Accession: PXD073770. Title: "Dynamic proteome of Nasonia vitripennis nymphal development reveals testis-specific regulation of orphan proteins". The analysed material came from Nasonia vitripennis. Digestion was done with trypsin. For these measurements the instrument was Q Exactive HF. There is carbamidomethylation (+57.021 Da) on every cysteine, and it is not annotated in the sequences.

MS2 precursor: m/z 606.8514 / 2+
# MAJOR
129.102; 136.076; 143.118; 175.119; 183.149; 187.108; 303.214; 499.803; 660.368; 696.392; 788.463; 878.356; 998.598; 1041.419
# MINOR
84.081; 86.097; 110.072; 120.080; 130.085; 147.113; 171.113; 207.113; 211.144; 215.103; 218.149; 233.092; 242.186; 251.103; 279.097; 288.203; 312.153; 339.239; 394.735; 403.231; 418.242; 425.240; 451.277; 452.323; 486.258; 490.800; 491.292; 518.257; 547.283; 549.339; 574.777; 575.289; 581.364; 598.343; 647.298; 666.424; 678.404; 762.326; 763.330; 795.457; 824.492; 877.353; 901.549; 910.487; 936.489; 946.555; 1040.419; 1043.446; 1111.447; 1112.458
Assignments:
| m/z | ion |
|---|---|
| 175.12 | y(1)+ +R |
| 303.21 | y(2)+ +K |
| 418.24 | y(3)+ +D |
| 547.28 | y(4)+ +E |
| 660.37 | y(5)+ +L |
| 788.46 | y(6)+ +K |
| 394.74 | y(6)++ |
| 901.55 | y(7)+ +I |
| 451.28 | y(7)++ |
| 998.60 | y(8)+ +P |
| 499.80 | y(8)++ |
| 549.34 | y(9)++ +V |
| 215.10 | b(2)+ +DV |
| 312.15 | b(3)+ +P |
| 425.24 | b(4)+ +I |
| 666.42 | b(6)+ +KL |
| 795.46 | b(7)+ +E |
| 910.49 | b(8)+ +D |
| 490.80 | y(8)-H2O++ |
| 491.29 | y(8)-NH3++ |
| 187.11 | a(2)+ |
| 598.34 | precursor-NH3++ |
| 183.15 | int. PI-CO |
| 211.14 | int. PI |
| 242.19 | int. IK |
| 339.24 | int. PIK |
| 452.32 | int. PIKL |
| 486.26 | int. KLED |
| 581.36 | int. PIKLE |
| 696.39 | int. PIKLED |
| 84.08 | Imm-K-NH3 |
| 86.10 | Imm-L/I |
Proposed peptide: DVPIKLEDKR, probability 0.99
Elemental formula: C53H93N15O17
Monoisotopic mass: 1211.6874 Da
Share of listed intensity explained: 68%
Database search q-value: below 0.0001
Precursor neutral mass: 1211.688 Da
Residues the ladder does not order: none
Likely also present: VAYDDEDVER, 2+, precursor 605.76. Ions: b(2)+ 171.11, y(3)+ 403.23, y(4)+ 518.26, y(5)+ 647.30, y(6)+ 762.33, y(7)+ 877.35, y(8)+ 1040.42, y(9)+ 1111.45